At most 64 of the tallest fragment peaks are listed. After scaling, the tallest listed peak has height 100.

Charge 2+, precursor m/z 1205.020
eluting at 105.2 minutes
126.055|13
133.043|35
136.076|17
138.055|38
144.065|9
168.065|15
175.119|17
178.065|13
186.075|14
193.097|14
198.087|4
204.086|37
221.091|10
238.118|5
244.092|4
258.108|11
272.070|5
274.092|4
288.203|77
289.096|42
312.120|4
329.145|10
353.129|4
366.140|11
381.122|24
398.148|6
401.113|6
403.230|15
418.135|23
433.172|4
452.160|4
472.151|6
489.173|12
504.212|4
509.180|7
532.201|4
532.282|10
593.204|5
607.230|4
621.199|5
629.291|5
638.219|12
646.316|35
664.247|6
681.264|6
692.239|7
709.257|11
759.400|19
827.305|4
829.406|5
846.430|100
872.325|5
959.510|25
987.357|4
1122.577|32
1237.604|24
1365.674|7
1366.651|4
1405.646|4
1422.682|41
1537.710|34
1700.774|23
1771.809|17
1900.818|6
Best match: GYC(+57.02)QEAYDGQDYISLNEDLR
Probability correct: 0.99
Modifications: carbamidomethylation on C3
Formula: C102H149N27O39S
Calculated mass: 2408.0227 Da
Explained intensity: 76%
Backbone bonds with an ion: 17 of 19
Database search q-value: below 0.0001
Measured neutral mass: 2408.025 Da
Fragment matches:
133.04: imm C(cam)
136.08: imm Y
175.12: y1
193.10: a2
221.09: b2
244.09: internal QD
258.11: internal QE
288.20: y2
289.10: internal C(+57.02)Q
329.15: internal QEA
353.13: a3
381.12: b3
403.23: y3
418.14: internal C(+57.02)QE
452.16: internal YC(+57.02)Q
489.17: internal C(+57.02)QEA
509.18: b4
621.20: b5-NH3
629.29: y5-NH3
638.22: b5
646.32: y5
681.26: a6
692.24: b6-NH3
709.26: b6
759.40: y6
829.41: y7-NH3
846.43: y7
872.33: b7
959.51: y8
987.36: b8
1122.58: y9
1237.60: y10
1365.67: y11
1405.65: y12-NH3
1422.68: y12
1537.71: y13
1700.77: y14
1771.81: y15

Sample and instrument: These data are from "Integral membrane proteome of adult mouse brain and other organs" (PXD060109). Source organism: Mus musculus. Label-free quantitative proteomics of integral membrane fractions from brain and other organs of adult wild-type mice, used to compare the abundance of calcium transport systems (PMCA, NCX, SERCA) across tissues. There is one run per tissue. Proteins were proteolysed with trypsin.